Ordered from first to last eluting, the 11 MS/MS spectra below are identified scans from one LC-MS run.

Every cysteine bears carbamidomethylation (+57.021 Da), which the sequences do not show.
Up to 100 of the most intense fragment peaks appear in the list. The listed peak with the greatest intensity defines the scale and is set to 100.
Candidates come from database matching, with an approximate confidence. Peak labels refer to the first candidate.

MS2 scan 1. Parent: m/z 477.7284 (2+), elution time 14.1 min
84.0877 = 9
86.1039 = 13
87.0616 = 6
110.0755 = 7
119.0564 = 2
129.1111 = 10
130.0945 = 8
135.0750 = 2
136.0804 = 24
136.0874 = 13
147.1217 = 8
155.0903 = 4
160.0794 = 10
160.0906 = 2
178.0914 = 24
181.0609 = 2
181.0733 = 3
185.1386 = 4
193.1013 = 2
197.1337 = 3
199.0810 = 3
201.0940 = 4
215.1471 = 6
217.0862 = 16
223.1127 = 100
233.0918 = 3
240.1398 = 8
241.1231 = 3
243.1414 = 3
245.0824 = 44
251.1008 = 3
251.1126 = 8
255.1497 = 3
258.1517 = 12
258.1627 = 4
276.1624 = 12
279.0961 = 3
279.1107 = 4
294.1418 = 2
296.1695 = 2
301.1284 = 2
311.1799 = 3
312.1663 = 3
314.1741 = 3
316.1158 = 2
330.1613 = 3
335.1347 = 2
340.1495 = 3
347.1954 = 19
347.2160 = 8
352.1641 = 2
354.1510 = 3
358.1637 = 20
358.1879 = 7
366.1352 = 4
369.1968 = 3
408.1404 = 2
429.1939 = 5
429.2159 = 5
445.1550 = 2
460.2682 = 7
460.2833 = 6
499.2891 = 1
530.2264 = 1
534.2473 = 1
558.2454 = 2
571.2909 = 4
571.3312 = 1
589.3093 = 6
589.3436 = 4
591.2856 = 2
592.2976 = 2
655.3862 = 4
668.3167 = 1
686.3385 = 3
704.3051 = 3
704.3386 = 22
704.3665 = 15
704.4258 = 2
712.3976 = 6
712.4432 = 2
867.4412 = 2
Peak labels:
704.3386: y6
347.1954: y3
460.2833: y4
589.3093: y5
366.1352: b3
233.0918: b2-18
251.1008: b2
330.1613: y3-17
686.3385: y6-18
Likeliest peptide: SYDEIAEK
Confidence: 90%
Other possibilities: -

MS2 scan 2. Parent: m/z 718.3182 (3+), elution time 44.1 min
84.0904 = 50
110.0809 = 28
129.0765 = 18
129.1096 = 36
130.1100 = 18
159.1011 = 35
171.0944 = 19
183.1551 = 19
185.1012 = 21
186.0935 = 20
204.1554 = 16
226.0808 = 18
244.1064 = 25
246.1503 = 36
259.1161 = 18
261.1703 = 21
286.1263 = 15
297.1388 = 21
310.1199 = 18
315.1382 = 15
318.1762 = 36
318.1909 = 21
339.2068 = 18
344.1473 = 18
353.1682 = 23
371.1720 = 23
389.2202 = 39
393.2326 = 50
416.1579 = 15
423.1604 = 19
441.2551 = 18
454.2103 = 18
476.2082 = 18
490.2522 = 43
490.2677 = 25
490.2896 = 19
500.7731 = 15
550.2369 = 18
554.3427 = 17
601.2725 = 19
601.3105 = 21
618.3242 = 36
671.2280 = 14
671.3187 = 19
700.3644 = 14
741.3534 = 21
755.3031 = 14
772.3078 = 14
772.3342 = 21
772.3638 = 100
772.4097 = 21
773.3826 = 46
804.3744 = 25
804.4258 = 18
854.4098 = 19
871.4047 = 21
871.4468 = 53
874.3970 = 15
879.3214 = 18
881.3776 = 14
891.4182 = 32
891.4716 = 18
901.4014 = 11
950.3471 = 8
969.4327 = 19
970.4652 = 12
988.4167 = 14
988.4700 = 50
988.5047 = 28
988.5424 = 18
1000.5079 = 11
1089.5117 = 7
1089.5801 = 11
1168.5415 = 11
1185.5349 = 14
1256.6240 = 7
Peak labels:
988.4700: y10
389.2202: y5
618.3242: y7
318.1762: y4
891.4182: y9
490.2677: y6
879.3214: b9
874.3970: y9-17
1185.5349: y12-18
970.4652: y10-18
950.3471: b10
1089.5117: y11
1256.6240: y13-18
Likeliest peptide: SSSNGM(+15.99)ANNANTPSWQTAGGGK
Confidence: 90%
Other possibilities: -

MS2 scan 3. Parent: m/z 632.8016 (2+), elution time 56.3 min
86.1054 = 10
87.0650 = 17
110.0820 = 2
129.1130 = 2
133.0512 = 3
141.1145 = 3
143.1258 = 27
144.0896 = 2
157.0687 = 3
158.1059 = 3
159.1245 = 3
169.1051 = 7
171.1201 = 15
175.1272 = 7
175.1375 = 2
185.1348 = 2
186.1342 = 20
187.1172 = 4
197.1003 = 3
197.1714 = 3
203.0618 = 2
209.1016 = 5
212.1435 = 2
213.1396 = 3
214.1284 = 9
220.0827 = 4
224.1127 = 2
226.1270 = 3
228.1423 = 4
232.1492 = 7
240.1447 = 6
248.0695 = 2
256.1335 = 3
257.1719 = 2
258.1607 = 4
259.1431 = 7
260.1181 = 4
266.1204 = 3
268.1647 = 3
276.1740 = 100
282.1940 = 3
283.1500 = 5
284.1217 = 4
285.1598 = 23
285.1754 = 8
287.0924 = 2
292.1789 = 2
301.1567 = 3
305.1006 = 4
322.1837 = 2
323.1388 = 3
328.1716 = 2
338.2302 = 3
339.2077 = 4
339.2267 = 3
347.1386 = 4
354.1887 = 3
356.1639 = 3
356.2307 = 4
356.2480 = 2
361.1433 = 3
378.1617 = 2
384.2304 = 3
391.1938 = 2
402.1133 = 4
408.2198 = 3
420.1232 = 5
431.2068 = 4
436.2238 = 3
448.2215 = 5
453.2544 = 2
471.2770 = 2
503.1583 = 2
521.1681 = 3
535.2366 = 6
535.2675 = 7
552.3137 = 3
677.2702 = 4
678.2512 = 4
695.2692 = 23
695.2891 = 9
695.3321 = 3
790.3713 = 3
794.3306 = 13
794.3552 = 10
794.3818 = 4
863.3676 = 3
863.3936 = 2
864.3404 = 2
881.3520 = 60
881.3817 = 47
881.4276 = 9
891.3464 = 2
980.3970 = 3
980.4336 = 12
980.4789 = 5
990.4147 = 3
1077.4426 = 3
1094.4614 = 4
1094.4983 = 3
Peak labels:
881.3817: y8
695.2692: y6
285.1598: b3
980.4336: y9
794.3552: y7
259.1431: y2-17
535.2366: y5
420.1232: internal-CSGD
448.2215: y4
677.2702: y6-18
347.1386: internal-SVC
678.2512: y6-17
258.1607: y2-18
356.2307: a4
1094.4983: y10
384.2304: b4
1077.4426: y10-17
552.3137: b6-18
863.3676: y8-18
453.2544: b5-18
129.1130: R immonium
391.1938: y3
864.3404: y8-17
Likeliest peptide: GLNVSVCSGDTR
Confidence: 99%
Other possibilities: -

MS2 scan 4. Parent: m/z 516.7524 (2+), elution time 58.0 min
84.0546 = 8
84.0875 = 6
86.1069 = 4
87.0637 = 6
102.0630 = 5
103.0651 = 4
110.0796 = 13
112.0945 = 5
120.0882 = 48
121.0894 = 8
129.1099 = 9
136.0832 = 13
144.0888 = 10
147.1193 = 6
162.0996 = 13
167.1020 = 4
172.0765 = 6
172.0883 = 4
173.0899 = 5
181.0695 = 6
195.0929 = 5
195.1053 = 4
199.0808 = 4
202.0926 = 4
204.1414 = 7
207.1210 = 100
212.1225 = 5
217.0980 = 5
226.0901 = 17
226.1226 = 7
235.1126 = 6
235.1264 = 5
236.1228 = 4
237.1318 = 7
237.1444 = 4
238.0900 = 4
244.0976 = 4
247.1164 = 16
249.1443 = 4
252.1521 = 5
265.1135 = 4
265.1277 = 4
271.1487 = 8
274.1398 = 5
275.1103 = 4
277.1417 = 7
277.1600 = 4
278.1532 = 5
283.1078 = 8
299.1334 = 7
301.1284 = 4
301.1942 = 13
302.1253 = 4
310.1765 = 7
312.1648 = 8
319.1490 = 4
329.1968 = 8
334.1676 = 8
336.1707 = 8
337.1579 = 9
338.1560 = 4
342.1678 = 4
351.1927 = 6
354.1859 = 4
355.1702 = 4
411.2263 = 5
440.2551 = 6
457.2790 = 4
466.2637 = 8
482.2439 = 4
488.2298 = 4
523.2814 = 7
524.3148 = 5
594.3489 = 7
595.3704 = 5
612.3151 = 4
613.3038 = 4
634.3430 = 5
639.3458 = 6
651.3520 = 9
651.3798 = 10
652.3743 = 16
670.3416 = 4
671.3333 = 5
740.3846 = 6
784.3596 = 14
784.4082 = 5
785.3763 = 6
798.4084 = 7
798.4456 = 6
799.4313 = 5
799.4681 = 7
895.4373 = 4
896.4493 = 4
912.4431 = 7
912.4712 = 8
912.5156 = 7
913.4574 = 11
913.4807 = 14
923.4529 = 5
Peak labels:
310.1765: y2
639.3458: y5
740.3846: y6
411.2263: y3
524.3148: y4
265.1135: a2
Likeliest peptide: EYTDITYK
Confidence: 90%
Other possibilities: -

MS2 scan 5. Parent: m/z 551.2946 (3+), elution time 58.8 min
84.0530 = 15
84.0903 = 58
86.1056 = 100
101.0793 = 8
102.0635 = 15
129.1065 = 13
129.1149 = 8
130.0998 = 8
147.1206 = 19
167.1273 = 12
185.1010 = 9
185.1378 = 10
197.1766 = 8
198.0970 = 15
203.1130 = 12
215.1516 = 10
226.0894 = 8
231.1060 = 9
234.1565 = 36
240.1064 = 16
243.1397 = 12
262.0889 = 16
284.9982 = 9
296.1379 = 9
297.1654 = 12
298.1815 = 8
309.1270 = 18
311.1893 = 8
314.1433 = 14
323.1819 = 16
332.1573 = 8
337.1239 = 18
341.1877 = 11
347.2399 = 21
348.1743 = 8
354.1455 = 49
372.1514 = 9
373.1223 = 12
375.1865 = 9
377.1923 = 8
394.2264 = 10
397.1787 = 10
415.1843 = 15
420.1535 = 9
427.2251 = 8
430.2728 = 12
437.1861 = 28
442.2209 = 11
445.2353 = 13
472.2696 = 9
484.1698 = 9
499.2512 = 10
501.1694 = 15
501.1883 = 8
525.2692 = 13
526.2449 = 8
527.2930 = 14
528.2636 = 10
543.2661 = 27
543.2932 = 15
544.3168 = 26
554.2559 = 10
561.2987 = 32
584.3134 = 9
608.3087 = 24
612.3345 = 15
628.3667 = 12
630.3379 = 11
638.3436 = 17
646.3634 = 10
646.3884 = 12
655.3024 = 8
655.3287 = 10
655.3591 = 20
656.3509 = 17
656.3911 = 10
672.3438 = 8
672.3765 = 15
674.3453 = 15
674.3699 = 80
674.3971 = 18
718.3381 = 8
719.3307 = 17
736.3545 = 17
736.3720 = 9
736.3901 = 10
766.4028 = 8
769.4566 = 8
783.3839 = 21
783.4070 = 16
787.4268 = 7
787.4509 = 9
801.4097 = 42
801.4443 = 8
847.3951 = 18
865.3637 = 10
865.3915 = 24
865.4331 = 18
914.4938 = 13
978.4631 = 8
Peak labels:
674.3699: b6
801.4097: y7-64
561.2987: b5
865.3915: y7
608.3087: y5
847.3951: y7-18
638.3436: y11-18^2
656.3509: b6-18
719.3307: y6-17
914.4938: y8-64
341.1877: b3-18
442.2209: b4-18
394.2264: b7^2
736.3720: y6
787.4509: b7
769.4566: b7-18
Likeliest peptide: KTETTLIEQNM(+15.99)LSK
Confidence: 90%
Other possibilities: -

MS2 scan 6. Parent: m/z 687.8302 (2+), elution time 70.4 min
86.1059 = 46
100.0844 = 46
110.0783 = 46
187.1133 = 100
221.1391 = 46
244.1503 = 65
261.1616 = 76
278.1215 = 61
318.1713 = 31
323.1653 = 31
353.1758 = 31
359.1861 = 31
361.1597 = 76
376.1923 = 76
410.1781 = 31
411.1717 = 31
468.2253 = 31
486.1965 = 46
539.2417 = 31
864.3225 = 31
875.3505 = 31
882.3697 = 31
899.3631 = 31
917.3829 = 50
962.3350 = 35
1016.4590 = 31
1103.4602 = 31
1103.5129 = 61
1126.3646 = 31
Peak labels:
1103.5129: y9
917.3829: y7
899.3631: y7-18
359.1861: b4
539.2417: y4
1016.4590: y8
Likeliest peptide: ATVSVNYTYDNK
Confidence: 90%
Other possibilities: -

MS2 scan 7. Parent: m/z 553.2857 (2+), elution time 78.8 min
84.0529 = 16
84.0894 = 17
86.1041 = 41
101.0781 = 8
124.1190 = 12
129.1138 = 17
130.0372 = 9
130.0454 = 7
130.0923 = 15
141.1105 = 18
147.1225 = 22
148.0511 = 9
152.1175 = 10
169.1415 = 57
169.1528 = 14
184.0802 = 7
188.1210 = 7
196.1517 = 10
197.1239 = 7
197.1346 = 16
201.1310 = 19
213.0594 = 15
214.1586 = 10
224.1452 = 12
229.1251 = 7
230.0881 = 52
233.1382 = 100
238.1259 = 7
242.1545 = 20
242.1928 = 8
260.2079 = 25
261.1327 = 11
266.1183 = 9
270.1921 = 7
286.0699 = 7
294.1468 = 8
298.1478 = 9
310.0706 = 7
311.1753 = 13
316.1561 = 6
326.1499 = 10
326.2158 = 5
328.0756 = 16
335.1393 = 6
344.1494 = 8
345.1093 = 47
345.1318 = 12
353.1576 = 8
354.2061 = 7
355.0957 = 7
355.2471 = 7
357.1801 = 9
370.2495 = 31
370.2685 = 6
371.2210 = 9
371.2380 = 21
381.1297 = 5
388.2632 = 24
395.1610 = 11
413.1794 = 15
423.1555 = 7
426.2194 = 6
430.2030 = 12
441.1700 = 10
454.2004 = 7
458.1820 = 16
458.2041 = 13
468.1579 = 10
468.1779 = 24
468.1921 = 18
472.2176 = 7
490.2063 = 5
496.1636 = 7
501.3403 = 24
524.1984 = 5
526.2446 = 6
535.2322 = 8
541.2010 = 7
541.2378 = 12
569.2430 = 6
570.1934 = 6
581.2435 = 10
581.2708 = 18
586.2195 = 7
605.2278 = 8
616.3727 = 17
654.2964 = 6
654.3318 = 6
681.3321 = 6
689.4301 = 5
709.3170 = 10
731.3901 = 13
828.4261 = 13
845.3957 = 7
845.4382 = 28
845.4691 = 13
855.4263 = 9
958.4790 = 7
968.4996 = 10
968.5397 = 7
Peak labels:
370.2495: y3-18
845.4382: y7
501.3403: y4
616.3727: y5
828.4261: y7-17
311.1753: b3-64
731.3901: y6
605.2278: b5
490.2063: b4
Likeliest peptide: M(+15.99)INDDIQLK
Confidence: 90%
Other possibilities: -

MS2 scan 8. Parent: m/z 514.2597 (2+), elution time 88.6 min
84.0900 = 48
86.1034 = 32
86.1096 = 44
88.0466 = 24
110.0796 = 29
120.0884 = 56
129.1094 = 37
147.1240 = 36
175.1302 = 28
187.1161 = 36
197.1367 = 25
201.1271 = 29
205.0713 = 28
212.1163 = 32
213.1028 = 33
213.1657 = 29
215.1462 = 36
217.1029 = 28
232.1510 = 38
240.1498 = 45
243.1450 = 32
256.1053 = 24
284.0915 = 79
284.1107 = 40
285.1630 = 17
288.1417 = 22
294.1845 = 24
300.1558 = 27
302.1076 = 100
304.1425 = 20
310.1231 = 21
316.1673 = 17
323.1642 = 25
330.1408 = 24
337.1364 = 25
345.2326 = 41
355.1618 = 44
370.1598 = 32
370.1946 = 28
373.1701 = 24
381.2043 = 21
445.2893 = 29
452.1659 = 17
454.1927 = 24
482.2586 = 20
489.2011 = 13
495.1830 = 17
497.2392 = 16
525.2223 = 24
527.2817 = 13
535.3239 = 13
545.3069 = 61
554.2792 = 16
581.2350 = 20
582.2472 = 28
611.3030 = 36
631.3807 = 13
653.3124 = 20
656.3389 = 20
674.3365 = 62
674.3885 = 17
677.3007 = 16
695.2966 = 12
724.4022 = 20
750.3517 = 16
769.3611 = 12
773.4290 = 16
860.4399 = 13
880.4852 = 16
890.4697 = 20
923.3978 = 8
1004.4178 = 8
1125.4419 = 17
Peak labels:
611.3030: y5
294.1845: y2
482.2586: y4
880.4852: y8
Likeliest peptide: M(+15.99)GVLETSFK
Confidence: 90%
Other possibilities: -

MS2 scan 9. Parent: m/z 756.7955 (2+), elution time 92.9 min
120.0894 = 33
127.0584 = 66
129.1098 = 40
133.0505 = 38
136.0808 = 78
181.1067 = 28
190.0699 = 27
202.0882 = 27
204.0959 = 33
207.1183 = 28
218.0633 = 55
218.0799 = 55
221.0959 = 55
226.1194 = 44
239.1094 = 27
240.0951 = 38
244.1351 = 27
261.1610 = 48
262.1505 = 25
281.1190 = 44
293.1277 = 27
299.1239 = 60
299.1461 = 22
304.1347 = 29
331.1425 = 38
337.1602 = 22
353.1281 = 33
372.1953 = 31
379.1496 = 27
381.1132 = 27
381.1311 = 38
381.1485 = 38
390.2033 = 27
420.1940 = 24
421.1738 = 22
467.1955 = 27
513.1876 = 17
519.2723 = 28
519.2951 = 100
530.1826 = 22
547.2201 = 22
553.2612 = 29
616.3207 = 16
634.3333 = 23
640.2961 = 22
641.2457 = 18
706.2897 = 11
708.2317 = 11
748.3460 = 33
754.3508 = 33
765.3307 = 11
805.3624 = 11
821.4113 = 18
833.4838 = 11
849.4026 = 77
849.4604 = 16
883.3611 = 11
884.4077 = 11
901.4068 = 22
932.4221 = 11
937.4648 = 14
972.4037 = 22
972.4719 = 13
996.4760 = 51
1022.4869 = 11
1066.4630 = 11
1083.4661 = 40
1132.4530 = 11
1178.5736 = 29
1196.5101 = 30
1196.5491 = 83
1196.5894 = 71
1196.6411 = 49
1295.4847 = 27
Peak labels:
218.0633: b2
754.3508: y6
353.1281: a3
553.2612: y4
390.2033: y3
640.2961: y5
901.4068: y7
1132.4530: y9
Likeliest peptide: CGYCAFNSYENK
Confidence: 90%
Other possibilities: -

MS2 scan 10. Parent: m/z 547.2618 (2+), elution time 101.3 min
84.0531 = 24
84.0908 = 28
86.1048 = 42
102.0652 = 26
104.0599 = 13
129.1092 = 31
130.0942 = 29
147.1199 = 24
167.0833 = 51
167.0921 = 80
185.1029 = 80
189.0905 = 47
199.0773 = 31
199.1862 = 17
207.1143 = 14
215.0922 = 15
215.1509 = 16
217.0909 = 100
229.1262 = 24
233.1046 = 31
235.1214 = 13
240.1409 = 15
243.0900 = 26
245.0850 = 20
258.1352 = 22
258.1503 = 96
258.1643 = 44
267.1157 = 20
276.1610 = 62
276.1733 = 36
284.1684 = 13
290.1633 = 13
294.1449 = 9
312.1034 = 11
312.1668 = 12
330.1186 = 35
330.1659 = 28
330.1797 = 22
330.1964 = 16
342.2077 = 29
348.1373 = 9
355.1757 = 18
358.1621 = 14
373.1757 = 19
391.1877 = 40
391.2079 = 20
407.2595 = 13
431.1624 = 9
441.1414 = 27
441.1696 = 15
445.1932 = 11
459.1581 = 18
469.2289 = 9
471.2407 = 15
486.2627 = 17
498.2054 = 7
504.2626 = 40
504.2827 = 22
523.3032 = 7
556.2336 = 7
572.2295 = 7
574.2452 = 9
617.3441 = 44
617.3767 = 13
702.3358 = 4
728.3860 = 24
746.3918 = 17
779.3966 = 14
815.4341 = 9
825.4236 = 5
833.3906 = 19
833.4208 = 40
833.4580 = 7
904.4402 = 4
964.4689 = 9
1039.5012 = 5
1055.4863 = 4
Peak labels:
617.3441: y5
504.2626: y4
391.1877: y3
833.4208: y7
728.3860: y6-18
373.1757: y3-18
459.1581: b4-18
486.2627: y4-18
746.3918: y6
964.4689: y8
572.2295: b5-18
Likeliest peptide: EMSELLDEK
Confidence: 90%
Other possibilities: -

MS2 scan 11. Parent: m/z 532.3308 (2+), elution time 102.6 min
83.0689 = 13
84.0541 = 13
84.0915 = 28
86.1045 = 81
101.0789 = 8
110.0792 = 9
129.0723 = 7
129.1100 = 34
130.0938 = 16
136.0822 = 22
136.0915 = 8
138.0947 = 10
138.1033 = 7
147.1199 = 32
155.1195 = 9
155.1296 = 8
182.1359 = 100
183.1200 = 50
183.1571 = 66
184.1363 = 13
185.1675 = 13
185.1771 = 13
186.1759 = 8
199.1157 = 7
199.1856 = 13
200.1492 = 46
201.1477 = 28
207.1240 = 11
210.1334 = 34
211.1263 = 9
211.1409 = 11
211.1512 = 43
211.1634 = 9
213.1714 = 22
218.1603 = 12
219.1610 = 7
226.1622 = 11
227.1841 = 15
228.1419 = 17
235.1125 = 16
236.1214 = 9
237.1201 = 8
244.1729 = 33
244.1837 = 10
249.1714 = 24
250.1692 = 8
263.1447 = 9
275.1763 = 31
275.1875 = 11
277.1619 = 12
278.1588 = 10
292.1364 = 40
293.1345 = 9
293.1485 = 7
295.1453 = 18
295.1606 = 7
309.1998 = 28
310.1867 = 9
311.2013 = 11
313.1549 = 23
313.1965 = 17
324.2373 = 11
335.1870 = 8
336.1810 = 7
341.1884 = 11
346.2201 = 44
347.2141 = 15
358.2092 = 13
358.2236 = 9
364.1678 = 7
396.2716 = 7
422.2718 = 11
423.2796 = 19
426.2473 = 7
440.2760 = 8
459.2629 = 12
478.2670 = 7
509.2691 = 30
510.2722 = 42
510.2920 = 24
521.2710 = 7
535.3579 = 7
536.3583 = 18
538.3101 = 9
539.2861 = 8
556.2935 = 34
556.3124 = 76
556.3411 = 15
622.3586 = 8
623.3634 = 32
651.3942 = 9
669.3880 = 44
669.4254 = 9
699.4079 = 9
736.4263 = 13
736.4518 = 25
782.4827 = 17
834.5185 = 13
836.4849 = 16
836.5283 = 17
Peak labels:
556.3124: y5
669.3880: y6
782.4827: y7
358.2092: y3
459.2629: y4
341.1884: y3-17
538.3101: y5-18
651.3942: y6-18
440.2760: y8^2
539.2861: y5-17
Likeliest peptide: IAPLLPTNPK
Confidence: 90%
Other possibilities: -

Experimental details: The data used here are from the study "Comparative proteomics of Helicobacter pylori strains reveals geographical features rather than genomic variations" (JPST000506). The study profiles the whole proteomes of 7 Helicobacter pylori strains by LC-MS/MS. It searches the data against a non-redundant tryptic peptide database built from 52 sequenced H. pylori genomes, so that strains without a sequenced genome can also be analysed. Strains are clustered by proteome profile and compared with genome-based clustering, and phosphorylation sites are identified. Protease for the digest: trypsin.